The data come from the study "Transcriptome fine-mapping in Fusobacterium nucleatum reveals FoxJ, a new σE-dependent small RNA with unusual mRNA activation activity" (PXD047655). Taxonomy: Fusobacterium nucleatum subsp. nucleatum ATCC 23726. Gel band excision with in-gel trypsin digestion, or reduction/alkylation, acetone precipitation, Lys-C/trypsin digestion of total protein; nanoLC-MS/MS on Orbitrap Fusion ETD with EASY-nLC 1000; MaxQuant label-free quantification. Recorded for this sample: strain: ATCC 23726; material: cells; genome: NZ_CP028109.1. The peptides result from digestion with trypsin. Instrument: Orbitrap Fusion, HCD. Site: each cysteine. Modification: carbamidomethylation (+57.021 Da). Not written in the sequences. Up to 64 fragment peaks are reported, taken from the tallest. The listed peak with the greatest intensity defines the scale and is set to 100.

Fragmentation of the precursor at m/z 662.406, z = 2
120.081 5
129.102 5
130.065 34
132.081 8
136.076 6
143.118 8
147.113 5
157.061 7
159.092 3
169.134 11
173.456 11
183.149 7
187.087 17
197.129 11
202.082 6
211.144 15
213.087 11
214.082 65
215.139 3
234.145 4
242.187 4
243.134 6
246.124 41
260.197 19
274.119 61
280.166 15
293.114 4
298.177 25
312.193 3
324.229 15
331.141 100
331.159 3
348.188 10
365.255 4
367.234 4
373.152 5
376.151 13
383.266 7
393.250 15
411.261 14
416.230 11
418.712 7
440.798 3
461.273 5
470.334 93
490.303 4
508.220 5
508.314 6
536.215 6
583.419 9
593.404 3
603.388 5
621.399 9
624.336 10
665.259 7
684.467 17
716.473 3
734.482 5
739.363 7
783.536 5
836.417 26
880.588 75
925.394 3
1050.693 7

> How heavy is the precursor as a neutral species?
Applying (m/z − 1.00728) × 2 yields 1322.797 Da.

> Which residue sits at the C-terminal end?
Lysine, written K.

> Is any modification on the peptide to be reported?
Modifications to report: none.

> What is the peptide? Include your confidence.
SWGIPVTLPILK (prob. 0.99)

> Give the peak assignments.
331.141  b3
470.334  y4
880.588  y8
274.119  b2
246.124  a2
298.177  PVT internal
260.197  y2
684.467  y6
280.166  PVT-H2O internal
324.229  LPI internal
211.144  IP internal
411.261  IPVT internal
169.134  PV-CO internal
197.129  PV internal
621.399  PVTLPI internal
583.419  y5
383.266  y7-H2O++
183.149  IP-CO internal
1050.693  y10
508.314  PVTLP internal
147.113  y1
783.536  y7
129.102  y1-H2O
367.234  GIPV internal
242.187  y2-H2O
215.139  TL internal
159.092  immonium W
312.193  TLP internal
440.798  y8++
Probable co-eluting peptide: EGFGYELELIPDYLNSK (3+, m/z 663.00): y2 234.145, y3 348.188, y4 461.273, y5 624.336, y6 739.363, y7 836.417, b8 925.394